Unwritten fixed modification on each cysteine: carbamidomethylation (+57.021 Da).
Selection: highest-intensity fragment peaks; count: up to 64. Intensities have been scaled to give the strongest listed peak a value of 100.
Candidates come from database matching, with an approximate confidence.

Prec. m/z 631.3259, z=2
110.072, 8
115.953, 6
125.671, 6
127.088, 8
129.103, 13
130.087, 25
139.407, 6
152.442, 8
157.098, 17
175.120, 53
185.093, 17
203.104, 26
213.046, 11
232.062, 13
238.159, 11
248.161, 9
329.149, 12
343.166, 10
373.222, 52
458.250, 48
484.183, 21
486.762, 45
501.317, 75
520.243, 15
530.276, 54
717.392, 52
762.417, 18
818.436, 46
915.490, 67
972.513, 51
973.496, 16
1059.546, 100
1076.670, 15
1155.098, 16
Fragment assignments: {"y10": 1059.546, "y4": 501.317, "y8": 915.490, "y10++": 530.276, "y1": 175.120, "y6": 717.392, "y3": 373.222, "y9": 972.513, "y8++": 458.250, "y7": 818.436, "y9++": 486.762, "b2": 203.104, "b2-H2O": 185.093, "b4-H2O": 329.149}
Best candidate: TTSGPTSEKPTR 99%
Matched intensity: 73%
Bonds covered: 8 of 11
Protein match: Mitogen-activated protein kinase kinase kinase 7 (MAP3K7, O43318)
Taxon: Homo sapiens

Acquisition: The sample analysed here came from Homo sapiens. Fragmentation | HCD.